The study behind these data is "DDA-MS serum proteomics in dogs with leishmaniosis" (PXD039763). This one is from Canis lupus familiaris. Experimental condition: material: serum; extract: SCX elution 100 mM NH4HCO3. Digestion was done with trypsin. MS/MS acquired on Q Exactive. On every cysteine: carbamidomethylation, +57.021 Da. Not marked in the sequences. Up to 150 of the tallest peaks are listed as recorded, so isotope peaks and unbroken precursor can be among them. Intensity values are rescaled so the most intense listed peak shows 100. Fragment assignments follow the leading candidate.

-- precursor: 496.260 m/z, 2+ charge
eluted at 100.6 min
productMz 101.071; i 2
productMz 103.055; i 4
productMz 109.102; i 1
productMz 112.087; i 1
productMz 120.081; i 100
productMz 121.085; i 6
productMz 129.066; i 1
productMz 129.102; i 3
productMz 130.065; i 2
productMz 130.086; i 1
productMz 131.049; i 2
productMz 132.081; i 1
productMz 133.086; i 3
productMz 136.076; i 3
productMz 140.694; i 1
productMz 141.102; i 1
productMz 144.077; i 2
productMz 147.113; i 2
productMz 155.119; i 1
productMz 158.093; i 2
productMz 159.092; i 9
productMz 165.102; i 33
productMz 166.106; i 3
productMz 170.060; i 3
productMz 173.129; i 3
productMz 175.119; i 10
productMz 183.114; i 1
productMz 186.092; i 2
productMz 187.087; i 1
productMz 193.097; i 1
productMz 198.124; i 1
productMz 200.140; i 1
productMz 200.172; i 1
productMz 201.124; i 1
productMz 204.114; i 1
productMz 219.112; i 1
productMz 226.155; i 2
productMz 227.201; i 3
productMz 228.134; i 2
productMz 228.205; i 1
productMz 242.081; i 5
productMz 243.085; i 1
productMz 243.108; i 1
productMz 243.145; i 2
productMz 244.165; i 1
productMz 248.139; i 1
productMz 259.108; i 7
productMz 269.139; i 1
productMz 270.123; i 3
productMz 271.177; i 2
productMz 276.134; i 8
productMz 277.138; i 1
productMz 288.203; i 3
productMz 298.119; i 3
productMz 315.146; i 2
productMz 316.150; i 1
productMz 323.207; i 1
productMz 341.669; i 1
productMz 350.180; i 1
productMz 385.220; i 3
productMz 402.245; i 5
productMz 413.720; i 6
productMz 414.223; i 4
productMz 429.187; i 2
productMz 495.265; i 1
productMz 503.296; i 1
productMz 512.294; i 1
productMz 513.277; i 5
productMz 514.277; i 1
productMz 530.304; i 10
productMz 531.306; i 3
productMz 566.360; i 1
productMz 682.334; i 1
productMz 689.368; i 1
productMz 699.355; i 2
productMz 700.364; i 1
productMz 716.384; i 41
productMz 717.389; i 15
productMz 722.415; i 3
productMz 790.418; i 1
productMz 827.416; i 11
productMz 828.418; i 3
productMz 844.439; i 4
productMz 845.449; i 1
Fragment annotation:
imm Q: 101.071
imm R-NH3: 112.087
imm F: 120.081
imm F+i: 121.085
y_1-NH3: 158.093
imm W: 159.092
y_1: 175.119
NL-CO internal: 200.140
NL internal: 228.134
QN internal: 243.108
a_2: 248.139
b_2-NH3: 259.108
y_2-NH3: 271.177
b_2: 276.134
b_2+i: 277.138
y_2: 288.203
QW internal: 315.146
QW internal+i: 316.150
y_5-NH3²⁺: 350.180
y_3-NH3: 385.220
y_3: 402.245
WQN internal: 429.187
y_4-H2O: 512.294
y_4-NH3: 513.277
y_4-NH3+i: 514.277
y_4: 530.304
y_4+i: 531.306
y_5-NH3: 699.355
y_5-NH3+i: 700.364
y_5: 716.384
y_5+i: 717.389
y_6-NH3: 827.416
y_6-NH3+i: 828.418
y_6: 844.439
y_6+i: 845.449
First choice: FQWQNLR
Estimated probability: 0.99
Modifications: none | Calculated mass: 990.5035 Da | Explained intensity: 69% | Bond coverage: 6 of 6 | Peptide ends: one end was not made by the enzyme